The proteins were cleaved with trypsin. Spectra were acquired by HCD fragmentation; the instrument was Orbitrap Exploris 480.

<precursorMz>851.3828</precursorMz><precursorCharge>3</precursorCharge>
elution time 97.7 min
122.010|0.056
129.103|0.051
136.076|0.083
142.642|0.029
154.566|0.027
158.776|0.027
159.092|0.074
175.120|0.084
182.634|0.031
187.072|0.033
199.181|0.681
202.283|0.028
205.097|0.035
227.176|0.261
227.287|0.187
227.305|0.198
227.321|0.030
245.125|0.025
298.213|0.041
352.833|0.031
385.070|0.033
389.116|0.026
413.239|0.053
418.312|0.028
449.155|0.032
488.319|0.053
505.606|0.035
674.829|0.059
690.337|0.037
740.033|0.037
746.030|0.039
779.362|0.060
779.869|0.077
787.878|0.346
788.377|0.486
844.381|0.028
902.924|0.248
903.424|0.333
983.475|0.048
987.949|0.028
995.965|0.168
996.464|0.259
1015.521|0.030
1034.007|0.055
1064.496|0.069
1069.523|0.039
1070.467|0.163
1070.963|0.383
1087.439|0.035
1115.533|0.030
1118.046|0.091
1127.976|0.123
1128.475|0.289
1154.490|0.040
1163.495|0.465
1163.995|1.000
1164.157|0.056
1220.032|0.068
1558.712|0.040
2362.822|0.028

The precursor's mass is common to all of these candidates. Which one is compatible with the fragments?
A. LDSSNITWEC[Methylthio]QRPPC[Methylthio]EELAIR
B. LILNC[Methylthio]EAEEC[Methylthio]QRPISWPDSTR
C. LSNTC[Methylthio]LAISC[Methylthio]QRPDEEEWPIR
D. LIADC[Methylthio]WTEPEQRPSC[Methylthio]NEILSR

Final answer: D, LIADC[Methylthio]WTEPEQRPSC[Methylthio]NEILSR.

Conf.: firm, 99%
Identified fragments: imm(W) at 159.09 | y1 at 175.12 | int. AD at 187.07 | a2 at 199.18 | b2 at 227.18 | y2-NH3 at 245.13 | b3 at 298.21 | b4 at 413.24 | int. IADC[Methylthio] at 449.16 | y4 at 488.32 | y11++ at 674.83 | y13-NH3++ at 779.36 | y13-NH3++ isotope at 779.87 | y13++ at 787.88 | y13++ isotope at 788.38 | y15++ at 902.92 | y15++ isotope at 903.42 | y16++ at 995.97 | y16++ isotope at 996.46 | y9 at 1064.50 | y17++ at 1070.47 | y17++ isotope at 1070.96 | y18++ at 1127.98 | y18++ isotope at 1128.48 | y19-H2O++ at 1154.49 | y19++ at 1163.50 | y19++ isotope at 1164.00 | y20++ at 1220.03